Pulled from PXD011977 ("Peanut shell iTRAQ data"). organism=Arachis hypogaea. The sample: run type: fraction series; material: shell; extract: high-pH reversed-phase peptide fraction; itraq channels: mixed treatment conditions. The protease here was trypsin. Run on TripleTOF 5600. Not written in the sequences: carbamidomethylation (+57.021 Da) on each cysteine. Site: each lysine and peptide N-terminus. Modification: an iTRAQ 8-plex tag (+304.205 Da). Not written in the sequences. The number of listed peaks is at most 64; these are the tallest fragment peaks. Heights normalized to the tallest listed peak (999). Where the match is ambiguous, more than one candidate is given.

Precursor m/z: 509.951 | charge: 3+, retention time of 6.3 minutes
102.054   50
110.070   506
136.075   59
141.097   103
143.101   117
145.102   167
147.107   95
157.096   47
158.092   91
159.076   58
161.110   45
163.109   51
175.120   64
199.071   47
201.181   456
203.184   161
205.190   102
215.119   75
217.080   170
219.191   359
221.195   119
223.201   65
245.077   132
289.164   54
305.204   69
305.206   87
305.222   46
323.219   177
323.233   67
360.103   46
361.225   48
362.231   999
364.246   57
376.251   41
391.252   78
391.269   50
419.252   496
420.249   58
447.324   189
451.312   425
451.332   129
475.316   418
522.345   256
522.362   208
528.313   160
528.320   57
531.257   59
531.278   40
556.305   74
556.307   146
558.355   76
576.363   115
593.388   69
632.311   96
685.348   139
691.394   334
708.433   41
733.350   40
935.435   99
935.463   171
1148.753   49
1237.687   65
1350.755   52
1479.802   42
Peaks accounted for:
451.312 → y1 +K
522.362 → y2 +A
593.388 → y3 +A
708.433 → y4 +D
362.231 → b1 +G
475.316 → b2 +I
576.363 → b3 +T
691.394 → b4 +D
935.463 → b6 +ED
558.355 → b3-H2O
447.324 → a2
360.103 → internal-DED
102.054 → Imm-E
Possible identities:
- GITDEDAAK [99%]
Modified residues: only the fixed ones; Formula: C51[13C]14H110N16[15N]2O23; Intensity explained: 35%; Backbone bonds with an ion: 8 of 8; Measured neutral mass: 1526.831 Da; Order not shown by the fragments: none